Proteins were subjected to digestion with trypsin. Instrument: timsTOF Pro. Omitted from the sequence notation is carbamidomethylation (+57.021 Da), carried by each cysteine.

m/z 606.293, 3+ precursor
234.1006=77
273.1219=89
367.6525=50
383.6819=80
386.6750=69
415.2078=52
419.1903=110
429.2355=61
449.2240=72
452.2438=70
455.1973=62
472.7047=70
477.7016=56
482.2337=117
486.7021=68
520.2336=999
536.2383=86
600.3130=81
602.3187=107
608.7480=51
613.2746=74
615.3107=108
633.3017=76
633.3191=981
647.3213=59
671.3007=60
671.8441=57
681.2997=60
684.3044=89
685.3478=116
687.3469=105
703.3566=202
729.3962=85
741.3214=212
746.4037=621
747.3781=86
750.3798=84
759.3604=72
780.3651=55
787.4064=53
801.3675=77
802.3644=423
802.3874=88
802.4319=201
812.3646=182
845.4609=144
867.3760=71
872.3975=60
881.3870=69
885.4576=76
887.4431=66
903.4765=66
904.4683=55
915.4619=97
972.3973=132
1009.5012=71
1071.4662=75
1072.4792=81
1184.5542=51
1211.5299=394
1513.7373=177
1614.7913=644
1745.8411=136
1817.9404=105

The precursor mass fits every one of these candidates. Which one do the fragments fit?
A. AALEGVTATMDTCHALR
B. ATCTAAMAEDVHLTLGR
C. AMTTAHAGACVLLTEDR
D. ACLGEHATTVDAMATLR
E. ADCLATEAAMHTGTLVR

C, sequence AMTTAHAGACVLLTEDR. Matched b and y ions stand at 2 for A, 1 for B, 17 for C, 1 for D and 1 for E.

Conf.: near certain, 99%
Annotated peaks: [(520.2336, "y4"), (633.3191, "y5"), (1614.7913, "y15"), (746.4037, "y6"), (741.3214, "b8"), (812.3646, "b9"), (1513.7373, "y14"), (845.4609, "y7"), (1745.8411, "y16"), (972.3973, "b10"), (419.1903, "y3"), (615.3107, "y5-H2O"), (273.1219, "y2-NH3"), (684.3044, "b7"), (536.2383, "b11++"), (1071.4662, "b11"), (613.2746, "b6"), (486.7021, "b10++"), (477.7016, "b10-H2O++"), (1184.5542, "b12")]